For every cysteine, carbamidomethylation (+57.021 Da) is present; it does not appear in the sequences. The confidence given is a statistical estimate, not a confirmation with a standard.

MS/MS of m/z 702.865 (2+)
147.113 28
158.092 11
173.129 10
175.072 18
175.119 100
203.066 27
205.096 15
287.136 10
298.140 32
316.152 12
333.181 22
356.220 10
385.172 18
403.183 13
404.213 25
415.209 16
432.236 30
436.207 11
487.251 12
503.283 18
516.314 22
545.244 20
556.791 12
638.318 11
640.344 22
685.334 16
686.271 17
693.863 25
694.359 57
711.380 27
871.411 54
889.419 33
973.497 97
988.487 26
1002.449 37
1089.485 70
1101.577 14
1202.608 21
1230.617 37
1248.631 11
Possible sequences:
  FGARPSGSEVLER: 0.99
Modified residues: none | Molecular formula: C60H97N19O20 | Bond coverage: 6 of 12 | Source protein: Carboxypeptidase Q (101744086, A0A8R2ALN5) | Protein positions: 74-86 | Taxon: Bombyx mori | Precursor neutral mass: 1403.715 Da | Residues whose order the peaks leave open: F1-G2, A3-R4, P5-E9
Fragment ions: 158.092 (y1-NH3), 175.119 (y1), 205.096 (b2), 287.136 (y2-NH3), 415.209 (b4-NH3), 432.236 (b4), 436.207 (b9-H2O++), 487.251 (y9++), 516.314 (y4), 556.791 (y10-NH3++), 693.863 (precursor-H2O++), 694.359 (precursor-NH3++), 871.411 (b9-H2O), 889.419 (b9), 973.497 (y9), 988.487 (b10), 1101.577 (b11), 1230.617 (b12)
Probably mixed in: DSLSMCAHVAGEK, 2+, precursor 702.82. Ions: 147.113 (y1), 203.066 (b2), 316.152 (b3), 403.183 (b4), 404.213 (y4), 503.283 (y5), 640.344 (y6), 711.380 (y7), 1002.449 (y9), 1089.485 (y10)

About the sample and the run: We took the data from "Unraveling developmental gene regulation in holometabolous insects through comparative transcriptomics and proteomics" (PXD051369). The sample was prepared from Bombyx mori. Sample conditions: material: whole animal; time: pupa, day 3 post-pupation; stage: pupa. Digestion: trypsin. The fragmentation method was HCD, and the measurements were made on Orbitrap Exploris 480.